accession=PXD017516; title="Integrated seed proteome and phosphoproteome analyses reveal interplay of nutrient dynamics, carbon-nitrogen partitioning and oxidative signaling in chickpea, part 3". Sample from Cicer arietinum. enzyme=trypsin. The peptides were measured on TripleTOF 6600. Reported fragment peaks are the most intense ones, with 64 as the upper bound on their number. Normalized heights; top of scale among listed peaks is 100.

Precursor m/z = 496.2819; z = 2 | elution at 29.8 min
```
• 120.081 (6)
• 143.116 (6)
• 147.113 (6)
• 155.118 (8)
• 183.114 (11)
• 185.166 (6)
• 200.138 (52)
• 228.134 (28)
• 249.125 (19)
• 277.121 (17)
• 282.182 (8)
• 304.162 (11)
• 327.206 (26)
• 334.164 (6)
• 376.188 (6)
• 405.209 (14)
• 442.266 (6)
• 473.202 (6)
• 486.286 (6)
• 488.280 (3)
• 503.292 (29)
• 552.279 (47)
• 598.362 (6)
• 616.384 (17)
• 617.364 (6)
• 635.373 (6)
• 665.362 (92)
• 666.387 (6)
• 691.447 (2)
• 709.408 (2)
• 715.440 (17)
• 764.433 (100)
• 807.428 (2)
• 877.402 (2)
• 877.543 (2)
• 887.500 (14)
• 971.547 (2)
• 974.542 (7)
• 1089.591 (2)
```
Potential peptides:
  NLVLFTER	0.99
Formula: C45H74N12O13
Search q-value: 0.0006
Source protein: Cleavage and polyadenylation specificity factor subunit 2 (LOC101489524, A0A1S2Y5Y0)
Protein positions: 348-355
Protein's organism: Cicer arietinum
Annotated peaks:
```
• 120.081 (6) (F immonium)
• 143.116 (6) (?)
• 147.113 (6) (?)
• 155.118 (8) (?)
• 183.114 (11) (?)
• 185.166 (6) (?)
• 200.138 (52) (a2)
• 228.134 (28) (b2)
• 249.125 (19) (FT internal)
• 277.121 (17) (?)
• 282.182 (8) (?)
• 304.162 (11) (y2)
• 327.206 (26) (b3)
• 334.164 (6) (?)
• 376.188 (6) (?)
• 405.209 (14) (y3)
• 442.266 (6) (?)
• 473.202 (6) (?)
• 486.286 (6) (?)
• 488.280 (3) (?)
• 503.292 (29) (?)
• 552.279 (47) (y4)
• 598.362 (6) (?)
• 616.384 (17) (?)
• 617.364 (6) (?)
• 635.373 (6) (?)
• 665.362 (92) (y5)
• 666.387 (6) (?)
• 691.447 (2) (?)
• 709.408 (2) (?)
• 715.440 (17) (?)
• 764.433 (100) (y6)
• 807.428 (2) (?)
• 877.402 (2) (?)
• 877.543 (2) (?)
• 887.500 (14) (?)
• 971.547 (2) (?)
• 974.542 (7) (?)
• 1089.591 (2) (?)
```